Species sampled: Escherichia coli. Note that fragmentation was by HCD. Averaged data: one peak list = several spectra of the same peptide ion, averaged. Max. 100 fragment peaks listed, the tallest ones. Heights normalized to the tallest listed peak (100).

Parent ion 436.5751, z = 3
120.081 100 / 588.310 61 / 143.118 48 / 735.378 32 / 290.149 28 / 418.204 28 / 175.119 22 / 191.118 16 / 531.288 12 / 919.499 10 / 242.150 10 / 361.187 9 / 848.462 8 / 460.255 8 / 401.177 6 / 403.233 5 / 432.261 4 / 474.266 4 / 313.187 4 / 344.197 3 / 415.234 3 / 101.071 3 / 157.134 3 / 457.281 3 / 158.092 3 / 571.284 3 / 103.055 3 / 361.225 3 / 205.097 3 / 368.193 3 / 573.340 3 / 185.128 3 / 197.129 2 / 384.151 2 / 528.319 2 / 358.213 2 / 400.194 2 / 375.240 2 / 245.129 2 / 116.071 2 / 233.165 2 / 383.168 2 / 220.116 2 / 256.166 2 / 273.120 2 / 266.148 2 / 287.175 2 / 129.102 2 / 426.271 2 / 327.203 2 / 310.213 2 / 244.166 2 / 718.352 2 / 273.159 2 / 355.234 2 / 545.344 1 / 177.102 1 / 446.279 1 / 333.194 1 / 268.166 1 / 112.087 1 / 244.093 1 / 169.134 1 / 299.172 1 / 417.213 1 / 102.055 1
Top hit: AVAFALFGLQDR (0.99)
Calculated monoisotopic mass: 1306.7034 Da | Backbone bonds with an ion: 9 of 11 | Protein's organism: Escherichia coli
Fragment annotation:
120.081 immonium F
588.310 y5
143.118 a2
735.378 y6
290.149 y2
418.204 y3
175.119 y1
531.288 y4
919.499 y8
242.150 b3
848.462 y7
460.255 b5
401.177 y3-17
403.233 int AFAL
432.261 a5
101.071 immonium Q
157.134 int AL-28
158.092 y1-17
571.284 y5-17
205.097 int FG
368.193 y6^2+
573.340 b6
185.128 int AL
400.194 y3-18
273.120 y2-17
266.148 y4^2+
718.352 y6-17
545.344 a6
177.102 int FG-28
112.087 immonium R-17
244.093 int QD
299.172 int GLQ